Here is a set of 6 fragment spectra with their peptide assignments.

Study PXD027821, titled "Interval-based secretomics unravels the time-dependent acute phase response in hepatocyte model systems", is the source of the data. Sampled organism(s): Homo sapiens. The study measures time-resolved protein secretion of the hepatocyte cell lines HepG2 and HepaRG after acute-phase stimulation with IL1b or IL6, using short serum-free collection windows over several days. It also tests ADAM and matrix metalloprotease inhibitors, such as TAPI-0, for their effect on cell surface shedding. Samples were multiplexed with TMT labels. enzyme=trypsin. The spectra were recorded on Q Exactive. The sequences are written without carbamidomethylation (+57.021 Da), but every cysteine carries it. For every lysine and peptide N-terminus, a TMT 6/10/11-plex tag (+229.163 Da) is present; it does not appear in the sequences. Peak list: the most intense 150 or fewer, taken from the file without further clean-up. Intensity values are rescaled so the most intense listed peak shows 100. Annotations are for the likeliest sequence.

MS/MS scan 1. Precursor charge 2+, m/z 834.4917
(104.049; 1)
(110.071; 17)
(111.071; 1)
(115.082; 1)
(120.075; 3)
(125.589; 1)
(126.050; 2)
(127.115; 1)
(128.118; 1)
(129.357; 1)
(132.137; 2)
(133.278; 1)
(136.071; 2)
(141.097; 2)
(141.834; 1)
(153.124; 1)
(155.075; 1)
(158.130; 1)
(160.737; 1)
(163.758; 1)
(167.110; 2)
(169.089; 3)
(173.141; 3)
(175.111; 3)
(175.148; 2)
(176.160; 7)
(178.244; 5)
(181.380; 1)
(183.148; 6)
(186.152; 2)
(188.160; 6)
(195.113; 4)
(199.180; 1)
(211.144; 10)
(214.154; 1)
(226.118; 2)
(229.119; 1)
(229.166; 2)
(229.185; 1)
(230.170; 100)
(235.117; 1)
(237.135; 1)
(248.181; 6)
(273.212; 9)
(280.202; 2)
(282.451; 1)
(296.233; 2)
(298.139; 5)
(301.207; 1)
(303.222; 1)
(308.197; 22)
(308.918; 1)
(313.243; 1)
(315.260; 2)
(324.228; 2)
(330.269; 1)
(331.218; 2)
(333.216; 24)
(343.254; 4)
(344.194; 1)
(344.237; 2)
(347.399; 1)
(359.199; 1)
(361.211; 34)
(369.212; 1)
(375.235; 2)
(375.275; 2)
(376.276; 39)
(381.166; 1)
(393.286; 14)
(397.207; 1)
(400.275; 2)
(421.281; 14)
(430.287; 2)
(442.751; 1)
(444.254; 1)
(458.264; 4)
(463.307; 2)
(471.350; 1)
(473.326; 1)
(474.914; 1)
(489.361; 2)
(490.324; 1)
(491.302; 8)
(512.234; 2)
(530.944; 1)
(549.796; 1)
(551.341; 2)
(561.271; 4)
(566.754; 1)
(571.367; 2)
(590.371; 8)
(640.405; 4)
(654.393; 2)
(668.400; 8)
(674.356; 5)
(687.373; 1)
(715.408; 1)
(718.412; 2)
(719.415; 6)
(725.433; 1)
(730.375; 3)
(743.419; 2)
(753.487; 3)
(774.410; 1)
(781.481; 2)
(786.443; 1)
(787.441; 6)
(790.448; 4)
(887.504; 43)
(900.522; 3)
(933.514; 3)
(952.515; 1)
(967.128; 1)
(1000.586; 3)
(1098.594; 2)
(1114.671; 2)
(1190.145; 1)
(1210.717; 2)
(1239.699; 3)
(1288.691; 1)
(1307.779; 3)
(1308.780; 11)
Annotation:
* 376.276 = y1
* 491.302 = y2
* 590.371 = y3
* 719.415 = y4
* 790.448 = y5
* 887.504 = y6
* 444.254 = y6(2+)
* 1000.586 = y7
* 1210.717 = y9
* 1307.779 = y10
* 654.393 = y10(2+)
* 361.211 = b1
* 458.264 = b2
* 668.400 = b4
* 781.481 = b5
* 333.216 = a1
* 640.405 = a4
* 753.487 = a5
* 298.139 = int PAE
* 308.197 = int PPL
* 324.228 = int PLI
* 397.207 = int PAEV
* 421.281 = int PPLI
* 512.234 = int PAEVD
* 230.170 = cleaved tag
Top hit: MPPLIPAEVDK - 99%
Chemical formula: C71[13C]8H132N14[15N]2O20S
Theoretical neutral mass: 1666.9734 Da
Share of listed intensity explained: 59%
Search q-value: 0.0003
Observed mass: 1666.969 Da

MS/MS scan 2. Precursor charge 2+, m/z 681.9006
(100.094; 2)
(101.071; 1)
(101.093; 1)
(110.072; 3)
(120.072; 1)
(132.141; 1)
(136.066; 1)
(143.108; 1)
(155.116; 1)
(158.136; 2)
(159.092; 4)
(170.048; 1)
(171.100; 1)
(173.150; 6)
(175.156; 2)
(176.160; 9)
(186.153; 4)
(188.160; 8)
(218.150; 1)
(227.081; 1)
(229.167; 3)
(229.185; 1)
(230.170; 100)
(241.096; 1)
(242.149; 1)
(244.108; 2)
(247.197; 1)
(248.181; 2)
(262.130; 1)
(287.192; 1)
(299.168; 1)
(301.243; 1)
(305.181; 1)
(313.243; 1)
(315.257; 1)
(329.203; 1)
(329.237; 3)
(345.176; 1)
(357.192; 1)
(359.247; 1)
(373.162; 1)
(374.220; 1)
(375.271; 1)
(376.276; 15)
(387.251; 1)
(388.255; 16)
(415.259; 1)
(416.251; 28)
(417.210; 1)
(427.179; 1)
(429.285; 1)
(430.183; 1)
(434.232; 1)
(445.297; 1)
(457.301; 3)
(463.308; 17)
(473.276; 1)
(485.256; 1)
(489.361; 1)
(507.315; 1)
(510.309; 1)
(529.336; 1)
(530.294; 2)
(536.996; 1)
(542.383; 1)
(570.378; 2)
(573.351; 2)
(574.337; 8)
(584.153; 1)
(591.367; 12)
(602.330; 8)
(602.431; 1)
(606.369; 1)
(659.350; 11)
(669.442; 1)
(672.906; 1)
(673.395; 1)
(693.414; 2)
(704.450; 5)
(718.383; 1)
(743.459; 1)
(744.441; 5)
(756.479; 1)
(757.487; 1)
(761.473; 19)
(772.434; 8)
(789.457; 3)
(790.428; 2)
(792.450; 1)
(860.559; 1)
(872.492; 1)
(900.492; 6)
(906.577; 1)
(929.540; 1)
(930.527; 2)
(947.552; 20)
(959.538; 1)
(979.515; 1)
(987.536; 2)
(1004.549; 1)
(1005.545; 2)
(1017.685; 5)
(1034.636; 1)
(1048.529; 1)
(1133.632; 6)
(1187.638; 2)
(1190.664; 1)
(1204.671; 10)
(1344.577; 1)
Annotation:
* 376.276 = y1
* 463.308 = y2
* 591.367 = y3
* 704.450 = y4
* 761.473 = y5
* 947.552 = y6
* 416.251 = b1
* 602.330 = b2
* 659.350 = b3
* 772.434 = b4
* 900.492 = b5
* 359.247 = y1-17
* 445.297 = y2-18
* 573.351 = y3-18
* 743.459 = y5-18
* 744.441 = y5-17
* 929.540 = y6-18
* 930.527 = y6-17
* 388.255 = a1
* 574.337 = a2
* 872.492 = a5
* 242.149 = int LQ
* 244.108 = int WG
* 357.192 = int WGL
* 101.071 = imm Q
* 159.092 = imm W
* 230.170 = cleaved tag
Top hit: WWGLQSK - 99%
Chemical formula: C60[13C]8H101N13[15N]2O14
Theoretical neutral mass: 1361.7862 Da
Share of listed intensity explained: 72%
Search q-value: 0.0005
Observed mass: 1361.787 Da

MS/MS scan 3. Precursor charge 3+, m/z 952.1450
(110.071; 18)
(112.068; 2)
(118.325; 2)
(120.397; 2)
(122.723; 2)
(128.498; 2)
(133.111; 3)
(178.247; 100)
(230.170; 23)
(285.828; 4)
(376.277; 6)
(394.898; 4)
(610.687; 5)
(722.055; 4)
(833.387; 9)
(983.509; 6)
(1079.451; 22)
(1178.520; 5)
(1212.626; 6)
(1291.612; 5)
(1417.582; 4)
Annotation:
* 376.277 = y1
* 1212.626 = y9
* 833.387 = b7
* 1079.451 = b9
* 1178.520 = b10
* 1291.612 = b11
* 110.071 = imm H
* 230.170 = cleaved tag
Top hit: GAESSGDMDVLLTHPSFTSESTK - 90%
Chemical formula: C116[13C]8H198N28[15N]2O44S
Theoretical neutral mass: 2853.4108 Da
Share of listed intensity explained: 40%
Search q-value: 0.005
Observed mass: 2853.413 Da

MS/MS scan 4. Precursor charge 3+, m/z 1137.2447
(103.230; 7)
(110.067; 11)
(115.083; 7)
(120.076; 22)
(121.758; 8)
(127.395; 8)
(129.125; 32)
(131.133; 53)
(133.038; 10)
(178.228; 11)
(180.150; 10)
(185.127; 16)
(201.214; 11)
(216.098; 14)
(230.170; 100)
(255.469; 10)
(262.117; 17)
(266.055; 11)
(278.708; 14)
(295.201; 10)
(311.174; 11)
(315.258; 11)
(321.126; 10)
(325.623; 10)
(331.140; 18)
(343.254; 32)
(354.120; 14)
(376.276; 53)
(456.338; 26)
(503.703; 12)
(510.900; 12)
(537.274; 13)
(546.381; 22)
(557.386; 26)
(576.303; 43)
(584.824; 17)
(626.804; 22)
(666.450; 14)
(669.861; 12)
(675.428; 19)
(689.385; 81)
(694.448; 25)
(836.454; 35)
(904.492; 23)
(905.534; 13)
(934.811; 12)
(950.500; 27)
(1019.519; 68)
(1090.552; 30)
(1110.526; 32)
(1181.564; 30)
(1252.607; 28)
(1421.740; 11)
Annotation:
* 376.276 = y1
* 546.381 = y3
* 675.428 = y4
* 904.492 = y6
* 1019.519 = y7
* 576.303 = b3
* 689.385 = b4
* 836.454 = b5
* 950.500 = b6
* 1110.526 = b7
* 1181.564 = b8
* 1252.607 = b9
* 185.127 = int AL
* 216.098 = int SQ
* 262.117 = int FN
* 230.170 = cleaved tag
* 129.125 = tag reporter
* 131.133 = tag reporter
Top hit: SCVLFNCAALASQIAAEQNLDNDEGLK - 90%
Chemical formula: C139[13C]8H239N37[15N]2O49S2
Theoretical neutral mass: 3408.7059 Da
Share of listed intensity explained: 58%
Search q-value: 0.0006
Observed mass: 3408.712 Da

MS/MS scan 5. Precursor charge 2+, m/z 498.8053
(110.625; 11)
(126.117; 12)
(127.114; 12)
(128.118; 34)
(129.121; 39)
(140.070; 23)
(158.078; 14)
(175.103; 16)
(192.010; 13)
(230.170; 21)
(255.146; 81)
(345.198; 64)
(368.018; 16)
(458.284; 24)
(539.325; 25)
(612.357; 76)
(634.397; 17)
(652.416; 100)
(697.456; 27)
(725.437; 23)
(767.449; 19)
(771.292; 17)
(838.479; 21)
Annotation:
* 539.325 = y5
* 652.416 = y6
* 345.198 = b1
* 458.284 = b2
* 612.357 = b4
* 725.437 = b5
* 255.146 = y2-17
* 230.170 = cleaved tag
* 126.117 = tag reporter
Top hit: DLPGLPR - 90%
Chemical formula: C42[13C]4H78N11[15N]O12
Theoretical neutral mass: 995.5967 Da
Share of listed intensity explained: 60%
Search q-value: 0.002
Observed mass: 995.596 Da

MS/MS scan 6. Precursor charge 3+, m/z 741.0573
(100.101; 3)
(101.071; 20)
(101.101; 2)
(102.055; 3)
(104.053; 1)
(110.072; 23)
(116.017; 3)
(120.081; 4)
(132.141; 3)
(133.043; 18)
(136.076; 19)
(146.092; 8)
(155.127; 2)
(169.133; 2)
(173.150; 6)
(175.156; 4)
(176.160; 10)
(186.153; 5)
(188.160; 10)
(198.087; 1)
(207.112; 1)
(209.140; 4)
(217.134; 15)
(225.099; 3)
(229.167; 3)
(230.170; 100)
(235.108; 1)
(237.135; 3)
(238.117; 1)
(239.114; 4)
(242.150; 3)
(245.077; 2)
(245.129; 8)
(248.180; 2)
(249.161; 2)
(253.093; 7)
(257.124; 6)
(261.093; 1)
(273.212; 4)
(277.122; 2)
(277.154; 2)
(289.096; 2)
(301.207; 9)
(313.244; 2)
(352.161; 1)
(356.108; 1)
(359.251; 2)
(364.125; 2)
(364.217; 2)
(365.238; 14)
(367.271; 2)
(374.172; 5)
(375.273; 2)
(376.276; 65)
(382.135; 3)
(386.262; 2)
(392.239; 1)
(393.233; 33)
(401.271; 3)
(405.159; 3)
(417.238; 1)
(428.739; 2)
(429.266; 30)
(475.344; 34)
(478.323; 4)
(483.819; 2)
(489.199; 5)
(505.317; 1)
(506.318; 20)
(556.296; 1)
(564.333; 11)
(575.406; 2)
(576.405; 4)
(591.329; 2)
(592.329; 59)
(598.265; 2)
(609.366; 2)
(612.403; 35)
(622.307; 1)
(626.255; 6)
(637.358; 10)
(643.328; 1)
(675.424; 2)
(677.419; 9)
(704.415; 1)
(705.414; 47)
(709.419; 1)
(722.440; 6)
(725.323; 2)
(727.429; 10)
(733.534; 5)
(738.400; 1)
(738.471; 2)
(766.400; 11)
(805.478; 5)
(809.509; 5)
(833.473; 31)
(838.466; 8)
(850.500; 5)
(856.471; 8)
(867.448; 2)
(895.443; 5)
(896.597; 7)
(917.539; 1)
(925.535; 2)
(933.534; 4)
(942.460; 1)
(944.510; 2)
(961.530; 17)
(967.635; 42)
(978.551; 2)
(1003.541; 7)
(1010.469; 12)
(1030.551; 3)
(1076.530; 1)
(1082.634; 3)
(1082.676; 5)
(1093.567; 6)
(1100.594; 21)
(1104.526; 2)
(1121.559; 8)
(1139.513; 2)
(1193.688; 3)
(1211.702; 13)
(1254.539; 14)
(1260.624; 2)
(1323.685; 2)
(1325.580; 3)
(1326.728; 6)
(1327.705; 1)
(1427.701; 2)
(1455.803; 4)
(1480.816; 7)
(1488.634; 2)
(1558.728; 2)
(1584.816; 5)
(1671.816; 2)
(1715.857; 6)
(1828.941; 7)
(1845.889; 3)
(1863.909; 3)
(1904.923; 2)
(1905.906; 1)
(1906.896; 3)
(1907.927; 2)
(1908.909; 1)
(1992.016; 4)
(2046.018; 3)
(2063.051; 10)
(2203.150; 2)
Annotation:
* 376.276 = y1
* 733.534 = y2
* 367.271 = y2(2+)
* 896.597 = y3
* 967.635 = y4
* 1211.702 = y6
* 1326.728 = y7
* 1584.816 = y9
* 1715.857 = y10
* 1828.941 = y11
* 393.233 = b1
* 506.318 = b2
* 637.358 = b3
* 766.400 = b4
* 895.443 = b5
* 1010.469 = b6
* 1139.513 = b7
* 1254.539 = b8
* 1325.580 = b9
* 1488.634 = b10
* 1845.889 = b11
* 359.251 = y1-17
* 1193.688 = y6-18
* 365.238 = a1
* 478.323 = a2
* 609.366 = a3
* 867.448 = a5
* 374.172 = int LME
* 102.055 = imm E
* 104.053 = imm M
* 136.076 = imm Y
* 230.170 = cleaved tag
Top hit: YLMEEDEDAYKK - 99%
Chemical formula: C91[13C]12H160N17[15N]3O31S
Theoretical neutral mass: 2220.1593 Da
Share of listed intensity explained: 38%
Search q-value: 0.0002
Observed mass: 2220.150 Da